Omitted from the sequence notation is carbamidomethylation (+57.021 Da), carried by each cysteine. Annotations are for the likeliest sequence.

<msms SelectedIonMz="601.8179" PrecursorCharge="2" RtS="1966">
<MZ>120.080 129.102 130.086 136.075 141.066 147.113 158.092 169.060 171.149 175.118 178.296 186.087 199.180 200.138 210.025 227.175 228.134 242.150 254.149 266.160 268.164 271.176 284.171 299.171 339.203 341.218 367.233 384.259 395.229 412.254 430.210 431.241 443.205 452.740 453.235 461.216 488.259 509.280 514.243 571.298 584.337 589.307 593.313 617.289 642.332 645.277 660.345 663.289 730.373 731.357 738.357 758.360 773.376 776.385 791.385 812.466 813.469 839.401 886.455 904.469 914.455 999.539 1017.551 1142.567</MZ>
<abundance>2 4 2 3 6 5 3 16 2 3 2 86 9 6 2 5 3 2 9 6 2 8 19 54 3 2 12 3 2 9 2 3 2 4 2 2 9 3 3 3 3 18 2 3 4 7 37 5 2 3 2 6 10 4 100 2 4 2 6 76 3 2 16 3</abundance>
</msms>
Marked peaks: 147.11 y(1), 284.17 y(2), 431.24 y(3), 488.26 y(4), 589.31 y(5), 660.35 y(6), 791.39 y(7), 904.47 y(8), 452.74 y(8)++, 1017.55 y(9), 509.28 y(9)++, 186.09 b(2), 299.17 b(3), 412.25 b(4), 129.10 y(1)-H2O, 130.09 y(1)-NH3, 266.16 y(2)-H2O, 571.30 y(5)-H2O, 642.33 y(6)-H2O, 773.38 y(7)-H2O, 886.46 y(8)-H2O, 999.54 y(9)-H2O, 169.06 b(2)-NH3, 395.23 b(4)-NH3, 158.09 a(2), 271.18 a(3), 384.26 a(4), 199.18 int(II-CO), 200.14 int(NI-CO), 227.18 int(II), 228.13 int(NI), 341.22 int(NII), 443.21 int(TGFH), 120.08 imm F
Assignment: ANIIMATGFHK
Match probability: 0.99
Competing matches: nothing close
Modified residues: none
Formula: C54H87N15O14S
Intensity explained: 84%
Order not fixed by the main ion series: A1-N2

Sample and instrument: The protein sample was treated with trypsin for digestion. Fragmentation by HCD; spectra measured on LTQ Orbitrap Elite.